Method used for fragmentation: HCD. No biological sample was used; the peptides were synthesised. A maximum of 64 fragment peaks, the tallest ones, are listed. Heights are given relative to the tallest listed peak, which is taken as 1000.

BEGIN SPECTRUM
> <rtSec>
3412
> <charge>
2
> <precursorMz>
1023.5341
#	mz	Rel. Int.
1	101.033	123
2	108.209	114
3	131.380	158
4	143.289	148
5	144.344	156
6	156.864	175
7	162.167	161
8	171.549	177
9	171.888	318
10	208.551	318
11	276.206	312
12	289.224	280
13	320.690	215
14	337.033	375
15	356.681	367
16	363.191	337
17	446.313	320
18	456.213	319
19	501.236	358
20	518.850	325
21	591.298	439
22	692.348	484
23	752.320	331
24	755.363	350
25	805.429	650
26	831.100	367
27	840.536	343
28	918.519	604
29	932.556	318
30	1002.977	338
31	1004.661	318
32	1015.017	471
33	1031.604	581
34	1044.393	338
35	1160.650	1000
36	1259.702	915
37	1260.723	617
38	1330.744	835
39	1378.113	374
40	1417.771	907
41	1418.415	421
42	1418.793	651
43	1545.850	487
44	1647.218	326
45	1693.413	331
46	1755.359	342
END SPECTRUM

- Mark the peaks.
  y3 at 363.191 | b5 at 501.236 | y5 at 591.298 | y6 at 692.348 | y7 at 805.429 | y8 at 918.519 | prec-NH3^2 at 1015.017 | y9 at 1031.604 | y10 at 1160.650 | y11 at 1259.702 | y12 at 1330.744 | y13 at 1417.771 | y14 at 1545.850

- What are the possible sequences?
  LSDNAQSAVEILLTIDDTK
Confidence in the match: very strong
Also possible: -

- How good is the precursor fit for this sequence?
  Taking 1023.5337 as the calculated m/z, the error equals +0.4 ppm.

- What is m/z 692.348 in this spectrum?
  m/z 692.348, ion y6, the last 6 residues (TIDDTK), charge 1+.